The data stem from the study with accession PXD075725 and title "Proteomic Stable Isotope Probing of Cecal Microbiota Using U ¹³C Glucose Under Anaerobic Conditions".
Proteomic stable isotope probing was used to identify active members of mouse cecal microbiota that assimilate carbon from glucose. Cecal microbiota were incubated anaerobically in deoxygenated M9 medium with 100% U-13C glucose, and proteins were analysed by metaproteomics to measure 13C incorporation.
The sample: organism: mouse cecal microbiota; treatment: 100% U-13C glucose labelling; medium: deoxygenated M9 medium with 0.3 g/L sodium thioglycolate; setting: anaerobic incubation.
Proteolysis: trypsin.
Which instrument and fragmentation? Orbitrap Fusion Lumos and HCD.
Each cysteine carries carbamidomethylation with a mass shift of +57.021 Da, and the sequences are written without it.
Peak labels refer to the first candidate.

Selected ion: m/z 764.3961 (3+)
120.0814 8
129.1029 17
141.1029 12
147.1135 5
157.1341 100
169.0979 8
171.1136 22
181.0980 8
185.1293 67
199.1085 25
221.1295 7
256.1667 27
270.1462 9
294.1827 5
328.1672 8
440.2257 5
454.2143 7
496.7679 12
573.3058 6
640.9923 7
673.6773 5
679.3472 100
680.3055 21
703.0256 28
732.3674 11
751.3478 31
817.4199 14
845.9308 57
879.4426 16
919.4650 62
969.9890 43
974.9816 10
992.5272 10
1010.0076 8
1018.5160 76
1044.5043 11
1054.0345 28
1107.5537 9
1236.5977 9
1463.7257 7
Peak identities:
147.1135  y1 +K
294.1827  y2 +F
454.2143  y3 +C
680.3055  y5 +PE
751.3478  y6 +A
879.4426  y7 +K
440.2257  y7++
992.5272  y8 +I
496.7679  y8++
1107.5537  y9 +D
1236.5977  y10 +E
1463.7257  y12 +NL
732.3674  y12++
817.4199  y14++ +GI
845.9308  y15++ +G
919.4650  y16++ +F
969.9890  y17++ +T
1018.5160  y18++ +P
679.3472  y18+++
1054.0345  y19++ +A
703.0256  y19+++
185.1293  b2 +AI
256.1667  b3 +A
129.1029  y1-H2O
1010.0076  y18-NH3++
157.1341  a2
141.1029  internal AP-CO
169.0979  internal AP
171.1136  internal GI
181.0980  internal PT-H2O
199.1085  internal PT
270.1462  internal APT
573.3058  internal PTFGGI
120.0814  F immonium
Sequence: AIAPTFGGINLEDIKAPECFK (prob. 99%)
Modifications: only the fixed ones | Error: -0.1 ppm | Share of listed intensity explained: 95% | Bonds covered: 16 of 20 | Measured neutral mass: 2290.166 Da | Order taken from the database: A1-I2, G8-I9, N10-L11, P17-E18